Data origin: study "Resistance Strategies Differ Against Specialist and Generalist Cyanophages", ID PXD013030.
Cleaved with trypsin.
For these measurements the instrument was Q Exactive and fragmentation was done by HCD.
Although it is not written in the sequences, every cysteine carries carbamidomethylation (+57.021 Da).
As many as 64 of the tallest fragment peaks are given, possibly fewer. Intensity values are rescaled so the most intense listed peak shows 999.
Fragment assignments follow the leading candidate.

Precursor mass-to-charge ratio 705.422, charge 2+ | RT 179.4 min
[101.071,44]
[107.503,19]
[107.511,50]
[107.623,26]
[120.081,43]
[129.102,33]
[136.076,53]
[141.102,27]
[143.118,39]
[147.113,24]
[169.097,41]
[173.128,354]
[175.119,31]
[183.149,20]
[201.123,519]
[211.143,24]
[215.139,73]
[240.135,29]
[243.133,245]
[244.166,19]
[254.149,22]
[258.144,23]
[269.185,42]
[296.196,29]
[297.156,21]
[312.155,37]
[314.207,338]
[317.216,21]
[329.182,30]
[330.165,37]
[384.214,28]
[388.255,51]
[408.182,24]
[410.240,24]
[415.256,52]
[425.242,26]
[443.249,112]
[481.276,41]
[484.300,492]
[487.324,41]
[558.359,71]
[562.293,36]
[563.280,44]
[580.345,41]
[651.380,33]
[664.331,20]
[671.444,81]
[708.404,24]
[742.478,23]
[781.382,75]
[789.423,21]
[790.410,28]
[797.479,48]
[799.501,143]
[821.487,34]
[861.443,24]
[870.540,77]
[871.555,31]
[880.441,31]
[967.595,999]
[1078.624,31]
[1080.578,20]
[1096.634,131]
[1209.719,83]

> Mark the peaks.
147.113  y1
317.216  y3
388.255  y4
487.324  y5
558.359  y6
671.444  y7
742.478  y8
799.501  y9
870.540  y10
967.595  y11
484.300  y11(2+)
1096.634  y12
1209.719  y13
201.123  b2
314.207  b3
443.249  b4
129.102  y1-18
1078.624  y12-18
296.196  b3-18
425.242  b4-18
173.128  a2
415.256  a4
141.102  internal PA-28
169.097  internal PA
215.139  internal LE-28
243.133  internal LE
297.156  internal PAGA
410.240  internal PAGAL
481.276  internal PAGALA

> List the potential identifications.
SILEPAGALAVAGLK, probability 99%

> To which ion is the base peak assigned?
The peak at m/z 967.595 is y11: the last 11 residues (PAGALAVAGLK), charge 1+.

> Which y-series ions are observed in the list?
y1, y3, y4, y5, y6, y7, y8, y9, y10, y11, y12 and y13.

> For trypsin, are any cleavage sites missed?
No missed sites.

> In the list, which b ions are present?
b2, b3 and b4.